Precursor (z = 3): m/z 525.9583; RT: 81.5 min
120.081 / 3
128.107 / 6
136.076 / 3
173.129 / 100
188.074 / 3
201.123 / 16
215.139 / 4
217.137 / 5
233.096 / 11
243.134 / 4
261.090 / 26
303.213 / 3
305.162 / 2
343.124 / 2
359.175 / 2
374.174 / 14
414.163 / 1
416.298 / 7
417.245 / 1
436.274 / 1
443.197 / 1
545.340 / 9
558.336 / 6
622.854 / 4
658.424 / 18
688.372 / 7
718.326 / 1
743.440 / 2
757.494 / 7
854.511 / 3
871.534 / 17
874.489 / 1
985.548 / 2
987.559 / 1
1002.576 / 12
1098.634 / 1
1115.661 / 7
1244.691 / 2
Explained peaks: 173.129 a2, 201.123 b2, 215.139 int. EL-CO, 233.096 int. ME-CO, 243.134 int. EL, 261.090 int. ME, 303.213 y2, 359.175 int. LMN, 374.174 int. IME, 416.298 y3, 436.274 y7^2+, 443.197 b4-H2O, 545.340 y4, 558.336 y9^2+, 622.854 y10^2+, 658.424 y5, 688.372 y11^2+, 757.494 y6, 854.511 y7-NH3, 871.534 y7, 985.548 y8-NH3, 1002.576 y8, 1098.634 y9-NH3, 1115.661 y9, 1244.691 y10
Suggested sequence: SIMELMNVLELRK 0.99
Molecular formula: C68H122N18O20S2
Calculated monoisotopic mass: 1574.8524 Da
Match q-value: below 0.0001
Protein: Structural maintenance of chromosomes protein 3 (Smc3, Q9CW03)
Precursor neutral mass: 1574.853 Da

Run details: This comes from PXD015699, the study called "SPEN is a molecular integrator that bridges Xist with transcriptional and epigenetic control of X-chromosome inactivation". Biological source: Mus musculus. Sample details: material: nuclear extract; extract: GFP-trap immunoprecipitate. Enzyme used for proteolysis: trypsin. Recorded with HCD fragmentation (instrument: Q Exactive HF-X).